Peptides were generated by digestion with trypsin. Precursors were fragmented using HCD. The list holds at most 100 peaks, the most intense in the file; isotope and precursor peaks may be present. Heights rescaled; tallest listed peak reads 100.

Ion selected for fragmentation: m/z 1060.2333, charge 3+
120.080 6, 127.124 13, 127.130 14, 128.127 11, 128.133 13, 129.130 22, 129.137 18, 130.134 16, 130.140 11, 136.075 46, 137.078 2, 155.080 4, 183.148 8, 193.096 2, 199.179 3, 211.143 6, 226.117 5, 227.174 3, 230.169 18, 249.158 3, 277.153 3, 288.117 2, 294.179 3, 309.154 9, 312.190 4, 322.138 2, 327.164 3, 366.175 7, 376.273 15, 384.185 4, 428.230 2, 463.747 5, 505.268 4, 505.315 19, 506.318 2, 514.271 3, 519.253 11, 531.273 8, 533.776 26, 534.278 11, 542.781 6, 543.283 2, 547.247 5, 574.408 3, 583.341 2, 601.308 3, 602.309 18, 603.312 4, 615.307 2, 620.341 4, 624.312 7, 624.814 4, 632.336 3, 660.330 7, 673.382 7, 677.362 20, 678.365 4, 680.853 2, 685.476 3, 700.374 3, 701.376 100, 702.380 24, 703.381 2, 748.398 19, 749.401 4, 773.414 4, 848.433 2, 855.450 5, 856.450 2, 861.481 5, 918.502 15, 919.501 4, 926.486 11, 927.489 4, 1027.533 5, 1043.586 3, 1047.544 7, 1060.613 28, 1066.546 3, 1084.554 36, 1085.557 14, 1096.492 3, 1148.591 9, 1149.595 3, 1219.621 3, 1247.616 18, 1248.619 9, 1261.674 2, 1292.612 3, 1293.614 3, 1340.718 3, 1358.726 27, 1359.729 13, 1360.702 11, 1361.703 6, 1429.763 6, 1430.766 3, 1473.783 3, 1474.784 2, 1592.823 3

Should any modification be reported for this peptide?
The answer is yes: a TMT 6/10/11-plex tag on the N-terminus and a TMT 6/10/11-plex tag on K26.

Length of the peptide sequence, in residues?
Peptide length = 26 residues.

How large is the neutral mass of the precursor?
3177.678 Da. Working: subtract the proton mass 1.00728 from the m/z, then multiply by 3.

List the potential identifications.
[TMT6plex]-WDAVPGATGYLILYAPLTEGLAGDEK[TMT6plex] (firm, 99%)

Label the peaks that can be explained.
y_1+ = 376.27, y_2+ = 505.32, y_3+ = 620.34, y_4+ = 677.36, y_5+ = 748.40, y_6+ = 861.48, y_7+ = 918.50, y_8+ = 1047.54, y_9+ = 1148.59, y_10+ = 1261.67, y_11+ = 1358.73, y_12+ = 1429.76, y_13+ = 1592.82, b_2+ = 531.27, b_3+ = 602.31, b_4+ = 701.38, b_6+ = 855.45, b_7+ = 926.49, b_8+ = 1027.53, b_9+ = 1084.55, b_10+ = 1247.62, b_11+ = 1360.70, b_12+ = 1473.78, y_4-NH3+ = 660.33, y_11-H2O+ = 1340.72, b_9-H2O+ = 1066.55, a_4+ = 673.38, a_10+ = 1219.62, int(PG) = 155.08, int(PL-CO) = 183.15, int(LI-CO) = 199.18, int(PL) = 211.14, int(PGA) = 226.12, int(LI) = 227.17, int(YL-CO) = 249.16, int(YL) = 277.15, int(TEG) = 288.12, int(PLT-H2O) = 294.18, int(PLT) = 312.19, int(TGY) = 322.14, int(PGAT) = 327.16, int(PGATG) = 384.19, int(PGATGY) = 547.25, Imm-Y = 136.08, whole tag = 230.17, reporter = 127.12, reporter = 127.13, reporter = 128.13, reporter = 128.13, reporter = 129.13, reporter = 129.14, reporter = 130.13, reporter = 130.14, Imm-Y M+1 = 137.08, y_2+ M+1 = 506.32, b_3+ M+1 = 603.31, y_4+ M+1 = 678.37, b_4+ M+1 = 702.38, b_4+ M+2 = 703.38, y_5+ M+1 = 749.40, b_6+ M+1 = 856.45, y_7+ M+1 = 919.50, b_7+ M+1 = 927.49, b_9+ M+1 = 1085.56, y_9+ M+1 = 1149.60, b_10+ M+1 = 1248.62, y_11+ M+1 = 1359.73, b_11+ M+1 = 1361.70, y_12+ M+1 = 1430.77, b_12+ M+1 = 1474.78

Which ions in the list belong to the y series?
y1, y2, y3, y4, y5, y6, y7, y8, y9, y10, y11, y12 and y13.